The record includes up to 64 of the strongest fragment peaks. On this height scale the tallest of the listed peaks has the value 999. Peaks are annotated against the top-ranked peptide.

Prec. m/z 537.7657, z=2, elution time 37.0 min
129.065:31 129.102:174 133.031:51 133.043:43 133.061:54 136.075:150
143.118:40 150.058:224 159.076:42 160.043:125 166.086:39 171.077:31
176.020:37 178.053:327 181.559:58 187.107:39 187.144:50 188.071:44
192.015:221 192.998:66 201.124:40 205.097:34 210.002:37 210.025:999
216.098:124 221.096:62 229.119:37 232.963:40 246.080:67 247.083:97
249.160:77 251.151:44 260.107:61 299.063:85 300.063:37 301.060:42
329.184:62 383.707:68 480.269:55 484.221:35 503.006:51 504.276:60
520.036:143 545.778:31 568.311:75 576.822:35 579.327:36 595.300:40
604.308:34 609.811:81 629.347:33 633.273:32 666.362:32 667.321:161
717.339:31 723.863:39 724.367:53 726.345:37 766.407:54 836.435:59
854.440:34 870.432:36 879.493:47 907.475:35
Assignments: 150.058 -> y1, 221.096 -> y2, 633.273 -> y6, 216.098 -> b2, 329.184 -> b3, 579.327 -> b5, 666.362 -> b6, 854.440 -> b8, 836.435 -> b8-H2O, 907.475 -> b9-H2O
Rank 1: TNLIHSTSAM
Match confidence: 0.90
Lower-ranked matches: none
Formula: C44H75N13O16S
Precursor mass error: -0.6 ppm
Share of listed intensity explained: 13%
Backbone bonds with an ion: 7 of 9
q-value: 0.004
Species: Homo sapiens
Residues the ladder does not order: T1-N2, T7-S8

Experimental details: The sample was sourced from Homo sapiens. Protease for the digest: chymotrypsin. MS2 spectra: HCD, acquired on Orbitrap Eclipse.